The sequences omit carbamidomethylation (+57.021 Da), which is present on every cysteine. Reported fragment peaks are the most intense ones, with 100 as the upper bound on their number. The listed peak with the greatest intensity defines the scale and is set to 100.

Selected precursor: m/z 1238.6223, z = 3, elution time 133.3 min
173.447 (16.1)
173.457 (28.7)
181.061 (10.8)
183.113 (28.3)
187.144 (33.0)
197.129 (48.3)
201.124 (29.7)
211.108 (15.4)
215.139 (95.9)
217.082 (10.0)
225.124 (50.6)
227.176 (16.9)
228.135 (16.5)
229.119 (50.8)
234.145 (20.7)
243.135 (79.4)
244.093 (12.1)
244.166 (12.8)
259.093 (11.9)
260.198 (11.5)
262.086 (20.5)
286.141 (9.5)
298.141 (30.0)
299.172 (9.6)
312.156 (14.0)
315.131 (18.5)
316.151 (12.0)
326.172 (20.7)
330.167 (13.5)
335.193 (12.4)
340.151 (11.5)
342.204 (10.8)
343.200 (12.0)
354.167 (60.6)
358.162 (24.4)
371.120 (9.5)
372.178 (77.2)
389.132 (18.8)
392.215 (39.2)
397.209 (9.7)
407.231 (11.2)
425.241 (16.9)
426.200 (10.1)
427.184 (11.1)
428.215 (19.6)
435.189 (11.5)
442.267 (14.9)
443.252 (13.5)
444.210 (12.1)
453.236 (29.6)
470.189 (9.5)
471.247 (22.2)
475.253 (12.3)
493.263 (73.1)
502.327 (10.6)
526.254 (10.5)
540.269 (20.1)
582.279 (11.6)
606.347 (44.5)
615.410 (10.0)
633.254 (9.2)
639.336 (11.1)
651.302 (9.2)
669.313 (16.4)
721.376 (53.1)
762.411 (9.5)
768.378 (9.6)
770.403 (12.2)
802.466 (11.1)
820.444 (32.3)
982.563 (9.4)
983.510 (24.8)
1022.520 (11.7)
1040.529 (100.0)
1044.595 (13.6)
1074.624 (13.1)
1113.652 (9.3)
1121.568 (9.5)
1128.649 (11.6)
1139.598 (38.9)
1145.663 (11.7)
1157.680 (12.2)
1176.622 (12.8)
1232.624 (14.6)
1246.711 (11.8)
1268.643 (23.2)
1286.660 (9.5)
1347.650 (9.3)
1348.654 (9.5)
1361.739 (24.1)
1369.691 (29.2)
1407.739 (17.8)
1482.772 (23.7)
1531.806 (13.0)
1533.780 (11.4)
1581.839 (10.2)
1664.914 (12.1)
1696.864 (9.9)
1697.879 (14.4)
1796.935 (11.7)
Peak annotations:
234.15  y2
335.19  y3
392.22  y4
493.26  y5
606.35  y6
721.38  y7
820.44  y8
983.51  y9
1040.53  y10
1139.60  y11
1268.64  y12
1369.69  y13
1482.77  y14
1581.84  y15
1696.86  y16
243.14  b2
372.18  b3
471.25  b4
475.25  y5-H2O
1022.52  y10-H2O
225.12  b2-H2O
354.17  b3-H2O
453.24  b4-H2O
582.28  b5-H2O
669.31  b6-H2O
768.38  b7-H2O
215.14  a2
443.25  a4
1232.62  prec-H2O^3+
201.12  internal EV-CO
211.11  internal EV-H2O
217.08  internal ES
229.12  internal EV
286.14  internal EVG
298.14  internal VES-H2O
299.17  internal LGQ
312.16  internal TEV-H2O
315.13  internal GQE
316.15  internal VES
330.17  internal TEV
340.15  internal EVE-H2O
342.20  internal LEV
343.20  internal KVD
358.16  internal EVE
428.22  internal ELGQ
435.19  internal VDGY
442.27  internal KVDV
1697.88  y16 isotope
Proposed peptide: ELEVESVDGYELGQEIKVDVLTEVGYVDITGTSK (99%)
Mods: none
Formula: C163H261N37O61
Mass error: -0.2 ppm
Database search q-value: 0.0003
Precursor neutral mass: 3712.845 Da

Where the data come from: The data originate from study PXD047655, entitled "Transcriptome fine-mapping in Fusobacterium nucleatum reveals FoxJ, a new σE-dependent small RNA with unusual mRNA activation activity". Biological source: Fusobacterium nucleatum subsp. nucleatum ATCC 23726. Recorded for this sample: strain: ATCC 23726; material: cells; genome: NZ_CP028109.1. The sample was digested using trypsin. Instrument = Orbitrap Fusion; fragmentation = HCD.